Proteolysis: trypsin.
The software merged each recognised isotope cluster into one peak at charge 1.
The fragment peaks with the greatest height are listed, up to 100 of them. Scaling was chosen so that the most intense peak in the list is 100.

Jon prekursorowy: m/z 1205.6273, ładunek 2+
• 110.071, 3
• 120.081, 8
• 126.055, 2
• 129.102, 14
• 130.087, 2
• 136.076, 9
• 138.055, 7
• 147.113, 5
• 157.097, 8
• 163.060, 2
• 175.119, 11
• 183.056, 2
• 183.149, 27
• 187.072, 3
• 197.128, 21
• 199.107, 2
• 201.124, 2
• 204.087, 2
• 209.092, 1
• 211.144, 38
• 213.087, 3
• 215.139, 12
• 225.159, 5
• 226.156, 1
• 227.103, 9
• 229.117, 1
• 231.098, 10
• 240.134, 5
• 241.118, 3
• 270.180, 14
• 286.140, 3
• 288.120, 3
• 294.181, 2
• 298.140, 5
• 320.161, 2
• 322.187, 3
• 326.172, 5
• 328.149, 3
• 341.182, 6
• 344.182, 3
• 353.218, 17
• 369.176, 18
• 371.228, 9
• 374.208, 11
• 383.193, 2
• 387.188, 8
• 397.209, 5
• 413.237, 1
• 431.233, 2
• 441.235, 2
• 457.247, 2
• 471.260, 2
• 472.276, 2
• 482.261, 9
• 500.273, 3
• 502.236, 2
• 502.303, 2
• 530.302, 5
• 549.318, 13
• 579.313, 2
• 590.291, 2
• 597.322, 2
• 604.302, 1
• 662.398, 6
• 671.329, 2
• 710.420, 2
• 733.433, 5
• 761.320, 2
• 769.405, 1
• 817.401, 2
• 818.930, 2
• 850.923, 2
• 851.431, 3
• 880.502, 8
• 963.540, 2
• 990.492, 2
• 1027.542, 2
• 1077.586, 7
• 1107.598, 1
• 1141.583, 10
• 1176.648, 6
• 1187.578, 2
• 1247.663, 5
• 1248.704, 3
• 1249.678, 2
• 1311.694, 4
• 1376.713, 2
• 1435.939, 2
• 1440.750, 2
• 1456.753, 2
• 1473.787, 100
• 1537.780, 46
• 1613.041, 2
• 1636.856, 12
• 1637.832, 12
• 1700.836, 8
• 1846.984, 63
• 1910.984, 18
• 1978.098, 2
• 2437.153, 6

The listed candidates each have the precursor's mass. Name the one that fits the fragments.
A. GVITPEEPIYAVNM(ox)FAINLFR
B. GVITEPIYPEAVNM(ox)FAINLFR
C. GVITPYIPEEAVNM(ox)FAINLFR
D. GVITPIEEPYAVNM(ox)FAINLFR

Candidate B. The b and y ions that match come to 13 for A, 21 for B, 13 for C and 15 for D.

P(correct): 0.99
Fragment assignments: 1473.787 y13-CH4SO, 1846.984 y16-CH4SO, 1537.780 y13, 1910.984 y16, 353.218 b4-H2O, 129.102 a2, 270.180 b3, 549.318 y4, 1636.856 y14-CH4SO, 374.208 int PIY, 175.119 y1, 1141.583 y9, 482.261 b5-H2O, 371.228 b4, 136.076 imm. Y, 1700.836 y14, 157.097 b2, 880.502 y7, 120.081 imm. F, 1077.586 y9-CH4SO, 662.398 y5, 1176.648 y10-CH4SO, 733.433 y6, 298.140 int PEA, 326.172 int ITE-H2O, 397.209 int PEAV, 1311.694 y11, 851.431 y14++ isotope, 322.187 y2, 344.182 int ITE, 500.273 b5, 328.149 int TEP, 579.313 b6-H2O, 597.322 b6, 818.930 y14-CH4SO++, 441.235 int ITEP, 471.260 int PIYP, 472.276 a5, 1440.750 y12, 963.540 y8-CH4SO, 850.923 y14++, 1027.542 y8, 710.420 b7, 769.405 y13++